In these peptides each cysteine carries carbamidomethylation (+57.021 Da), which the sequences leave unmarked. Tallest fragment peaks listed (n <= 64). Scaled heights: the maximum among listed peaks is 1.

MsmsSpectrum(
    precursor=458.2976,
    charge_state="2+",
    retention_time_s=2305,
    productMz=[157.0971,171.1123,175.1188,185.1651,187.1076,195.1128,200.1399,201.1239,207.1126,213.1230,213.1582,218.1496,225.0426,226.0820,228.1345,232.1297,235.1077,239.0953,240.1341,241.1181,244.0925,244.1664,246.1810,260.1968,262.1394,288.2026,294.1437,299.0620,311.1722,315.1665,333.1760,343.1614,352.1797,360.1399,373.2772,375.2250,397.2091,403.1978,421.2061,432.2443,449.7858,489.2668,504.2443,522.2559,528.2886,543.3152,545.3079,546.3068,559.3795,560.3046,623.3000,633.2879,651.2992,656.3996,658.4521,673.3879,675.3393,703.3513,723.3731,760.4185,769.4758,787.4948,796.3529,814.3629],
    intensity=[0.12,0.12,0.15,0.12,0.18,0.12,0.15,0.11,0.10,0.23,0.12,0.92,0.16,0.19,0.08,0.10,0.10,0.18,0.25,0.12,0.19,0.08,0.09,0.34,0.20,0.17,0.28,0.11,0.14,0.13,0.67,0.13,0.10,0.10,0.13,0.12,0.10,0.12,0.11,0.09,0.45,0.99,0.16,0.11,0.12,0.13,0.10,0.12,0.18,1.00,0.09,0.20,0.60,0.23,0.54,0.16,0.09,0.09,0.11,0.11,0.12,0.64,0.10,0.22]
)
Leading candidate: KEVSVLLK
Confidence: confident, 99%
Lower-ranked matches: none
Modified residues: none | Calculated monoisotopic mass: 914.5801 Da | Precursor error: +0.6 ppm | Bond coverage: 6 of 7 | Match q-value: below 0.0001 | From protein: Outer membrane protein assembly factor BamA (omp, O67326) | Position in protein: 360-367 | Organism: Aquifex aeolicus
Annotated peaks: 240.1341 = b2-H2O, 241.1181 = b2-NH3, 260.1968 = y2, 373.2772 = y3, 449.7858 = precursor-NH3 2+, 543.3152 = b5, 559.3795 = y5, 656.3996 = b6, 658.4521 = y6, 769.4758 = b7, 787.4948 = y7

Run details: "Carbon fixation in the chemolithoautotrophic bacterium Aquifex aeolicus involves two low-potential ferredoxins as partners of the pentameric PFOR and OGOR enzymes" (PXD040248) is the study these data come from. Biological source: Aquifex aeolicus. Sample conditions: strain: VF5; material: cells; medium: SME mineral medium with thiosulfate under H2/CO2; time: late exponential phase; extract: total protein extract (5% SDS), S-Trap digestion. enzyme=trypsin. MS/MS on Q Exactive, fragmentation by HCD.